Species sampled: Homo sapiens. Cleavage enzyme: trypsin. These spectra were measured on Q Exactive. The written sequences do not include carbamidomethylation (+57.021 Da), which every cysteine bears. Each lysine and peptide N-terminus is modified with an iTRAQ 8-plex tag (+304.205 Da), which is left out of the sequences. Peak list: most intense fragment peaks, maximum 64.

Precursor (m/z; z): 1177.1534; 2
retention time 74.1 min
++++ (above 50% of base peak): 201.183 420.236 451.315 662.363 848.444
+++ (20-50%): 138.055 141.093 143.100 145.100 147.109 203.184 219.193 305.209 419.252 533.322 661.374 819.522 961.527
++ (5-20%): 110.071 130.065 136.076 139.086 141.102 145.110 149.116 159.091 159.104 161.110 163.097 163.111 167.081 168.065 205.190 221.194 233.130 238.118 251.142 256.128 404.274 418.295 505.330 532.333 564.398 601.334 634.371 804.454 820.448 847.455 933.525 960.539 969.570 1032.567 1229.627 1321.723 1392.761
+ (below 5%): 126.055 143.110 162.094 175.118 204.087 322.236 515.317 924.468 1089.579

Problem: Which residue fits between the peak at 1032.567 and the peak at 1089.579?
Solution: Taking the difference yields 57.012, in agreement with glycine (G), residue mass 57.021.

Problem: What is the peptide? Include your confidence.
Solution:
1) N[Deamidated]LEWIAGGTWTPSALK: 0.98

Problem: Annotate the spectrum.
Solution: 159.091 is immonium W, 238.118 is internal PSA-H2O, 256.128 is internal PSA, 305.209 is whole tag, 420.236 is b1, 451.315 is y1, 505.330 is a2, 515.317 is b2-H2O, 533.322 is b2, 564.398 is y2, 634.371 is a3, 661.374 is y10²⁺, 662.363 is b3, 819.522 is y5, 820.448 is a4, 848.444 is b4, 933.525 is a5, 961.527 is b5, 1032.567 is b6, 1089.579 is b7, 1229.627 is b9-H2O, 1321.723 is y10, 1392.761 is y11

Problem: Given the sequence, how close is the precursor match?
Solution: Calc. m/z 1177.1542, error -0.7 ppm.

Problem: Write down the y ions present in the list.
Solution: y1, y2, y5, y10 and y11.

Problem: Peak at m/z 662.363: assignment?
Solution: The peak at m/z 662.363 is the ion b3, which here means the first 3 residues (NLE), charge 1+.